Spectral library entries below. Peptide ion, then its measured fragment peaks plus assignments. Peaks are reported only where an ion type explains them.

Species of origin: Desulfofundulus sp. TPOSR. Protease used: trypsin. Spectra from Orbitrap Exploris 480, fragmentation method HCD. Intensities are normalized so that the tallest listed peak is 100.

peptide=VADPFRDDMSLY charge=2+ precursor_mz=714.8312
104.054 16 Imm-M
120.082 15 Imm-F
136.077 50 Imm-Y
143.119 39 a2
171.114 22 b2
173.130 20 int(SL-CO)
182.082 80 y1
201.124 18 int(SL)
286.142 35 b3
295.169 17 y2
524.240 13 b9++
916.431 36 b8
1047.468 39 b9
1116.486 69 b10-H2O
1134.487 100 b10
1143.528 54 y9
1219.590 29 a11
1247.574 35 b11
1258.551 21 y10
Estimated confidence: 0.99